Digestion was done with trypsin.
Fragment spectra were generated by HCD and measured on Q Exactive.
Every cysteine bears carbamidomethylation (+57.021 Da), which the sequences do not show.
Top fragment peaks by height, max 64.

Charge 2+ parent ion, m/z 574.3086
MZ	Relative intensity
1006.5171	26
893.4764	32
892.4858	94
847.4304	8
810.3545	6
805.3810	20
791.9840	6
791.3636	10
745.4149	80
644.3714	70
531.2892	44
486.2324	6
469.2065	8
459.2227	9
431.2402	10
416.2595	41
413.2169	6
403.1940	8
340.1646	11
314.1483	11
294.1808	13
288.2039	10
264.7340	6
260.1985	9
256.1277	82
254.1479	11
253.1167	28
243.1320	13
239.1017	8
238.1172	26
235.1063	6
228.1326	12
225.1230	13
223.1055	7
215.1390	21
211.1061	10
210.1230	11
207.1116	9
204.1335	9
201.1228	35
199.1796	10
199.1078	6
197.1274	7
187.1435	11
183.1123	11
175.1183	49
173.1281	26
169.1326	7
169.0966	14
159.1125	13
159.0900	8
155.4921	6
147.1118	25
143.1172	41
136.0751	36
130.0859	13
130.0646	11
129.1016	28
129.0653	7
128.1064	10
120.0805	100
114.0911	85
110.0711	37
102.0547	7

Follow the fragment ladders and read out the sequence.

With a charge of 2+, the precursor at m/z 574.3086 amounts to 1146.603 Da as a neutral molecule.

y series read C-terminus first; origin at water plus a proton (19.018):
y1 175.1183: +156.1005 = R
y2 288.2039: +113.0856 = L/I
y3 416.2595: +128.0556 = Q
y4 531.2892: +115.0297 = D
y5 644.3714: +113.0822 = L/I
y6 745.4149: +101.0435 = T
y7 892.4858: +147.0709 = F
y8 1006.5171: +114.0313 = N
The whole peptide (MH+) lies 141.09 above the last y ion, matching V with the terminal +42.01

b series (read from the N-terminus; start 1.007, a proton):
b 256.1277: +255.1204 = a gap of unknown composition
b 403.1940: +147.0663 = F

With a calculated mass of 1146.603 Da, (ac)-VNFTIDQIR is the matched peptide. These steps cannot tell L from I.

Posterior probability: 99%
Labelled peaks:
175.1183  y(1)
288.2039  y(2)
416.2595  y(3)
531.2892  y(4)
644.3714  y(5)
745.4149  y(6)
892.4858  y(7)
1006.5171  y(8)
256.1277  b(2)
403.1940  b(3)
238.1172  b(2)-H2O
239.1017  b(2)-NH3
486.2324  b(4)-H2O
114.0911  a(1)
228.1326  a(2)
187.1435  internal TI-CO
197.1274  internal TI-H2O
215.1390  internal TI
120.0805  imm. F